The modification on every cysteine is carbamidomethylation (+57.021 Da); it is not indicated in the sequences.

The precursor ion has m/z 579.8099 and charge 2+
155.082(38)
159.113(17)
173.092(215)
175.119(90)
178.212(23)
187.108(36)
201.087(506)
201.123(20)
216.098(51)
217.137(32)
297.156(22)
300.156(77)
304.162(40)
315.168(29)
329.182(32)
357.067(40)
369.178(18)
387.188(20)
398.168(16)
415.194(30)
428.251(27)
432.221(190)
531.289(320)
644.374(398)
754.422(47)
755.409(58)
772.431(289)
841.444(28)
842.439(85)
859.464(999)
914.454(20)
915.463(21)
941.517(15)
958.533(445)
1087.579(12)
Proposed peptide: AEVSQLVQER
Probability: 0.99
Mods: none | Molecular formula: C48H83N15O18 | Precursor error: +1.0 ppm | Share of listed intensity explained: 94% | Bond coverage: 9 of 9 | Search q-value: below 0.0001
Interpreted peaks:
ion	m/z
y7	859.464
b2	201.087
y8	958.533
y5	644.374
y4	531.289
y6	772.431
a2	173.092
y3	432.221
y1	175.119
y7-NH3	842.439
b3	300.156
y6-NH3	755.409
int(SQ)	216.098
y6-H2O	754.422
y2	304.162
int(VS)	187.108
int(SQL)	329.182
y3-NH3	415.194
int(VSQ)	315.168
int(VSQL)	428.251
int(VSQ-H2O)	297.156
b4	387.188
b4-H2O	369.178
int(VS-CO)	159.113
y9	1087.579

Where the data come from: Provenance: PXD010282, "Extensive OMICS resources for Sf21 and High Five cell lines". Species in the dataset: Spodoptera frugiperda and Trichoplusia ni. Sample conditions: strain: High Five; material: cells; extract: tryptic peptides, high pH reversed-phase prefractionated; method: MaxQuant Andromeda peak list, HCD FTMS. The digest was prepared with trypsin. Fragment peaks have been charge-reduced to 1+ wherever their charge could be determined.